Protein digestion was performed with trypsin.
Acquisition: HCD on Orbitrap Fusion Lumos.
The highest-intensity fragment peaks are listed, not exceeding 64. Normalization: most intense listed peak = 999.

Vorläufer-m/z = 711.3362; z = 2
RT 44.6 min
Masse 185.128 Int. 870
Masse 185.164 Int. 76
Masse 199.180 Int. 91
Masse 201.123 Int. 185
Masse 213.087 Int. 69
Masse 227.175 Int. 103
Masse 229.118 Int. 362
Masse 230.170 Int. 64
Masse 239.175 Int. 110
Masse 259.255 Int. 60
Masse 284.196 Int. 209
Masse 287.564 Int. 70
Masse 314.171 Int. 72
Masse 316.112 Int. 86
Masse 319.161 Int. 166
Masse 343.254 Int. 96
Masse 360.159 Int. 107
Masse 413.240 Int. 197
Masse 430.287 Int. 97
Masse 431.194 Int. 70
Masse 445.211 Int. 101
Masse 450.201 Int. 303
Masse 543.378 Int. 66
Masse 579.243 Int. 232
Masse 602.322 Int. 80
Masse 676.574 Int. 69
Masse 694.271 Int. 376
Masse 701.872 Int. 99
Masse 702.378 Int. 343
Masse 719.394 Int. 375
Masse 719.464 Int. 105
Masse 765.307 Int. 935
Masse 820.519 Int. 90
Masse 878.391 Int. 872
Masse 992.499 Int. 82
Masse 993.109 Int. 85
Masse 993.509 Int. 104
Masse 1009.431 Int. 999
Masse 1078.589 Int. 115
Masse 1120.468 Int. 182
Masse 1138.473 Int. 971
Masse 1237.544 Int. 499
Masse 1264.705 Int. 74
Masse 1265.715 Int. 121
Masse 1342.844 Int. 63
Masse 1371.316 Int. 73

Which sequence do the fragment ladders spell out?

With a charge of 2+, the precursor at m/z 711.3362 amounts to 1420.658 Da as a neutral molecule.

y-ion ladder, read starting at the C-terminus, from H2O plus a proton (19.018):
y ion 319.161: +300.143 = an unresolved gap
y ion 450.201: +131.040 = M
y ion 579.243: +129.042 = E
y ion 694.271: +115.028 = D
y ion 765.307: +71.036 = A
y ion 878.391: +113.084 = L/I
y ion 1009.431: +131.040 = M
y ion 1138.473: +129.042 = E
y ion 1237.544: +99.071 = V
Gap between the last y ion and the whole peptide (MH+): 184.12 = a gap that may be A + L/I (this step gives no order)

b series | from N-terminus | start H+ (1.007):
b2 185.128: +184.121 = a gap that may be A + L/I (this step gives no order)
b3 284.196: +99.068 = V
b4 413.240: +129.044 = E

Sequence with mass gaps: [184.121 Da]VEMLADEM[300.143 Da]. Leu and Ile weigh the same, so both are written L.

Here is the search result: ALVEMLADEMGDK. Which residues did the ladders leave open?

184.121 = AL (calculated 184.121)
300.143 = GDK (calculated 300.143)
Calculated mass 1420.658 Da; observed 1420.658 Da.

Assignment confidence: very strong
Fragment annotation: 185.128: b_2, 201.123: internal-VE-CO, 229.118: internal-VE, 284.196: b_3, 316.112: internal-ADE, 319.161: y_3, 360.159: internal-VEM, 413.240: b_4, 431.194: internal-MLAD, 445.211: internal-EMLA, 450.201: y_4, 579.243: y_5, 694.271: y_6, 765.307: y_7, 878.391: y_8, 1009.431: y_9, 1120.468: y_10-H2O, 1138.473: y_10, 1237.544: y_11